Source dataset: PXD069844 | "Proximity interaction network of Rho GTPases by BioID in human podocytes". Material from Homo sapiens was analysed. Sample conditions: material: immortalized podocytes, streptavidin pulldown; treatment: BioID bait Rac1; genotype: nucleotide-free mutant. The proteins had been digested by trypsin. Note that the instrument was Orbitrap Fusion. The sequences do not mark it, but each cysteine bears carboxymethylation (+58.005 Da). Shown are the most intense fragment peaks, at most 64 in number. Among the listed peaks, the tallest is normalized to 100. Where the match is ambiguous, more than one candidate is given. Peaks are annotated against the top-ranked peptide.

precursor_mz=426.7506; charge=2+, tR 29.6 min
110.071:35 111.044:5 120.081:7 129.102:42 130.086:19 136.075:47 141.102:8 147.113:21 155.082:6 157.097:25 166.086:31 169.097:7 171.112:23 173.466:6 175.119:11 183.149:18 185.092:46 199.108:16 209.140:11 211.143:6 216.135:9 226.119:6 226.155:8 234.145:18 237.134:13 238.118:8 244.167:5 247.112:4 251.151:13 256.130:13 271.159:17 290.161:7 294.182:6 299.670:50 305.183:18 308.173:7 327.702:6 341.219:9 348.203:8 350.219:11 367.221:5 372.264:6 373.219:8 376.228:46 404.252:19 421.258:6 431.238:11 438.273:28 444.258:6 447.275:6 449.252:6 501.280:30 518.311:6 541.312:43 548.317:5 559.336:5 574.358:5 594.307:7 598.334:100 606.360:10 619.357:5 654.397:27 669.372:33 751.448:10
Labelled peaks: 376.228 [y7^2], 541.312 [y5], 129.102 [y1-H2O], 110.071 [H immonium], 654.397 [y6], 171.112 [a2], 147.113 [y1], 404.252 [y4], 130.086 [y1-NH3], 234.145 [y2], 305.183 [y3], 271.159 [y5^2], 199.108 [b2], 431.238 [b4-H2O], 350.219 [internal LHV], 751.448 [y7], 216.135 [y2-H2O], 348.203 [internal PLH], 308.173 [internal HVA], 449.252 [b4], 327.702 [y6^2], 294.182 [b3-H2O], 421.258 [a4], 447.275 [internal PLHV], 518.311 [internal PLHVA], 548.317 [b5], 619.357 [b6], 367.221 [y7-H2O^2]
Proposed peptide: TPLHVASK
ID confidence: confident
Chemical formula: C38H65N11O11 | Calculated monoisotopic mass: 851.4865 Da | Mass error: +0.2 ppm | Explained intensity: 43% | Backbone bonds with an ion: 7 of 7